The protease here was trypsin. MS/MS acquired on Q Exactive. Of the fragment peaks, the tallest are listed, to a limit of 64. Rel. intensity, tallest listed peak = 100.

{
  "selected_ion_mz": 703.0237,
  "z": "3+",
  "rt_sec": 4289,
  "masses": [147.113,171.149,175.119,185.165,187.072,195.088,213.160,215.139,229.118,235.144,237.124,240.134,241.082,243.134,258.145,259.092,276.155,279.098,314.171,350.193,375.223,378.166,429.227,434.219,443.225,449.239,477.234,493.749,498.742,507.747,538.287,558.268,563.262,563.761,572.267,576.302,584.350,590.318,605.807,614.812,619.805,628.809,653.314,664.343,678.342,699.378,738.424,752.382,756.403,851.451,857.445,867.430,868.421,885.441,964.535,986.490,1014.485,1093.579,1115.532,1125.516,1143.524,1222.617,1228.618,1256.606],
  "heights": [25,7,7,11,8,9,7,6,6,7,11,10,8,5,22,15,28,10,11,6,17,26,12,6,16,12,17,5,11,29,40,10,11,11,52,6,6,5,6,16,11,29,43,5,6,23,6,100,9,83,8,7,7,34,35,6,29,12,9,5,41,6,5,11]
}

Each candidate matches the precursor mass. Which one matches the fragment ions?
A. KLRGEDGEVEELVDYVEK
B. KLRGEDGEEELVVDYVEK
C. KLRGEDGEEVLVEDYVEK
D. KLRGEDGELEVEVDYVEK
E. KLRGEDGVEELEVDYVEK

B, sequence KLRGEDGEEELVVDYVEK. Matched b and y ions: 14 for A, 23 for B, 15 for C, 14 for D and 11 for E.

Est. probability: 0.99
Assignments:
- 752.382: y6
- 851.451: y7
- 572.267: b10++
- 653.314: y5
- 1143.524: b10
- 538.287: y4
- 964.535: y8
- 885.441: b8
- 1014.485: b9
- 628.809: b11++
- 507.747: b9++
- 276.155: y2
- 378.166: VDY internal
- 147.113: y1
- 699.378: b6
- 258.145: y2-H2O
- 375.223: y3
- 477.234: VVDY internal
- 443.225: b8++
- 259.092: EE internal
- 1093.579: y9
- 185.165: LV-CO internal
- 498.742: b9-H2O++
- 563.761: b10-H2O++ isotope
- 1256.606: b11
- 563.262: b10-H2O++
- 619.805: b11-H2O++
- 314.171: VVD internal
- 279.098: DY internal
- 756.403: b7
- 1115.532: a10
- 187.072: GE internal
- 857.445: a8
- 241.082: EE-H2O internal
- 867.430: b8-H2O
- 213.160: LV internal
- 868.421: b8-NH3
- 434.219: b8-H2O++
- 584.350: b5
- 678.342: b12++
- 350.193: b6++
- 215.139: EL-CO internal
- 986.490: a9
- 229.118: VE internal
- 1222.617: y10
- 243.134: EL internal
- 1228.618: a11
- 1125.516: b10-H2O